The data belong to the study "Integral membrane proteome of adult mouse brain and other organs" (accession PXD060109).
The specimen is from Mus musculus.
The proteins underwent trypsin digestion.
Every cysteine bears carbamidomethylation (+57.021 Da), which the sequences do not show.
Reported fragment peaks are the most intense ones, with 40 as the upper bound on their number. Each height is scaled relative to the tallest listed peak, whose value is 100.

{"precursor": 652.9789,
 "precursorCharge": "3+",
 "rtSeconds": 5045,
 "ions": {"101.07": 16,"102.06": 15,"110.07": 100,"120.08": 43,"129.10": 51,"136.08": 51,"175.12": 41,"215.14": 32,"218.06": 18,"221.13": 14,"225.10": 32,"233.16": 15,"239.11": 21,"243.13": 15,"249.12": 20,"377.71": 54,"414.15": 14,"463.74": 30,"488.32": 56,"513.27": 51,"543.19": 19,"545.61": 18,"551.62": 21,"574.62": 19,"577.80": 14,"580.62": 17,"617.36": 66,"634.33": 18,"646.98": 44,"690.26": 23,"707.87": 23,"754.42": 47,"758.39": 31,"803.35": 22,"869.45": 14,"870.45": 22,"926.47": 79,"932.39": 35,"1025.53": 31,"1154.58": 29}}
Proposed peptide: GCSHTFIEVGDHESLLR, probability 99%
Modifications: only the fixed ones | Explained intensity: 84% | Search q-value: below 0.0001 | Organism: Mus musculus | Precursor neutral mass: 1955.915 Da | Stretches of unproven order: G1-C2, S14-L16
Ions assigned: Imm-H (110.07); y8 (926.47); y5 (617.36); y4 (488.32); y6 2+ (377.71); y9 2+ (513.27); y6 (754.42); p-H2O 3+ (646.98); Imm-F (120.08); y1 (175.12); b8 (932.39); internal-IE-CO (215.14); internal-SH (225.10); y9 (1025.53); y13 2+ (758.39); y8 2+ (463.74); y10 (1154.58); b6 (690.26); y12 2+ (707.87); b7 (803.35); y15 2+ (870.45); y14 3+ (551.62); internal-HT (239.11); internal-TF (249.12); b5 (543.19); y11 2+ (634.33); b2 (218.06); internal-IE (243.13); Imm-E (102.06); y10 2+ (577.80); y7 (869.45); internal-TF-CO (221.13)